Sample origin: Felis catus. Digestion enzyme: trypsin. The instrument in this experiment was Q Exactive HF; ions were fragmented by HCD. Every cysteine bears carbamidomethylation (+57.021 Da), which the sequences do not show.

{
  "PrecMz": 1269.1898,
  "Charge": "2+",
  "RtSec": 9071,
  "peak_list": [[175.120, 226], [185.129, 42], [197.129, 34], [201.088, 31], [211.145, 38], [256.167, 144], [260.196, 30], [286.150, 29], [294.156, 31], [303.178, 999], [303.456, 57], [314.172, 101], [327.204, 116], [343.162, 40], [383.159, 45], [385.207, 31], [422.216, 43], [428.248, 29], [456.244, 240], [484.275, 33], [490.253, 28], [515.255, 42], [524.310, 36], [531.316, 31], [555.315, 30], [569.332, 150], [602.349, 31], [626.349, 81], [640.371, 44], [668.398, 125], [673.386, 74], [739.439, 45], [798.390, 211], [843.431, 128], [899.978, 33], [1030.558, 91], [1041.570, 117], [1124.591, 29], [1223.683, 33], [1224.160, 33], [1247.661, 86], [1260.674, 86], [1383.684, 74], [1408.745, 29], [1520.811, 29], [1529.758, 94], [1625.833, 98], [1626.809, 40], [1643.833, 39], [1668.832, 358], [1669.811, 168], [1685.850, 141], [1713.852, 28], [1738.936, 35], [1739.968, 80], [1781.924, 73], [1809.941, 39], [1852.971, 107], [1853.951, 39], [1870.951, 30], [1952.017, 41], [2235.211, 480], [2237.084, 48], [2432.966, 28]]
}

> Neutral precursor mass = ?
2536.365 Da, found by subtracting 1.00728 from the m/z and multiplying the difference by 2.

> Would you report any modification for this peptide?
No.

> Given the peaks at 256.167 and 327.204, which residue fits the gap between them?
The step is 71.037; alanine (A) has residue mass 71.037 and matches it.

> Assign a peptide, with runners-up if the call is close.
AALAELVALPCLFTLRPWPDAGR
Assignment confidence: 99%
Close rivals: none in contention

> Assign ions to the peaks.
y3 = 303.178; b20 = 2235.211; y14-NH3 = 1668.832; b5 = 456.244; y1 = 175.120; y7 = 798.390; b6 = 569.332; b3 = 256.167; y14 = 1685.850; y14 2+ = 843.431; b7 = 668.398; y18 2+ = 1041.570; b4 = 327.204; y16-NH3 = 1852.971; int LAE = 314.172; parent-NH3 2+ = 1260.674; b16 = 1739.968; y15-NH3 = 1781.924; b8 = 739.439; y5 = 515.255; int AL = 185.129; y17-NH3 = 1952.017; int LP = 211.145; y15 2+ = 899.978; int AE = 201.088; int ALAE = 385.207; a5 = 428.248; y3-NH3 = 286.150